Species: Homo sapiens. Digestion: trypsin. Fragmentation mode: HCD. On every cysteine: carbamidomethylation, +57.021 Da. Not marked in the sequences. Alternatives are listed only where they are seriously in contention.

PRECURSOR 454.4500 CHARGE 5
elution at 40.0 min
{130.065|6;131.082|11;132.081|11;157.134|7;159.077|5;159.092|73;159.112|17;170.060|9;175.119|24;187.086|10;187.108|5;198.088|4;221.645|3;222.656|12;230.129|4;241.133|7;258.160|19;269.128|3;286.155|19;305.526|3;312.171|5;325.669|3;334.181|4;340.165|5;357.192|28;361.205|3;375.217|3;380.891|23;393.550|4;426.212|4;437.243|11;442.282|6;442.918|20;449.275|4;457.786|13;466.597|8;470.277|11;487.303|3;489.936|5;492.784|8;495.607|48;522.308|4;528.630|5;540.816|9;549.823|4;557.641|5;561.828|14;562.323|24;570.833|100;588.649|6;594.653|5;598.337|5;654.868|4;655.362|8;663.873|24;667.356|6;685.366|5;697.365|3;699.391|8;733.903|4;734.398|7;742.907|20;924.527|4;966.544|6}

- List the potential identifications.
  WVAIQSVSAWPEKRGEIRR
Confidence: 90%
Close rivals: -

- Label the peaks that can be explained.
  175.119 [y1] | 222.656 [y3^2+] | 457.786 [y7^2+] | 305.526 [y7^3+] | 522.308 [y8^2+] | 570.833 [y9^2+] | 380.891 [y9^3+] | 663.873 [y10^2+] | 442.918 [y10^3+] | 699.391 [y11^2+] | 466.597 [y11^3+] | 742.907 [y12^2+] | 495.607 [y12^3+] | 528.630 [y13^3+] | 557.641 [y14^3+] | 286.155 [b2] | 357.192 [b3] | 470.277 [b4] | 598.337 [b5] | 685.366 [b6] | 449.275 [y7-NH3^2+] | 561.828 [y9-H2O^2+] | 562.323 [y9-NH3^2+] | 654.868 [y10-H2O^2+] | 655.362 [y10-NH3^2+] | 733.903 [y12-H2O^2+] | 734.398 [y12-NH3^2+] | 667.356 [b6-H2O] | 258.160 [a2] | 442.282 [a4] | 131.082 [int(SA-CO)] | 159.077 [int(SA)] | 159.112 [int(SV-CO)] | 187.108 [int(SV)] | 697.365 [int(PEKRGE)] | 159.092 [imm(W)]

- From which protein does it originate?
  Cytosolic non-specific dipeptidase (CNDP2, Q96KP4), residues 25 to 43.

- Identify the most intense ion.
  The ion at m/z 570.833 is y9^2+, corresponding to the last 9 residues (PEKRGEIRR), charge 2+.

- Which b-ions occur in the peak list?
  b2, b3, b4, b5 and b6.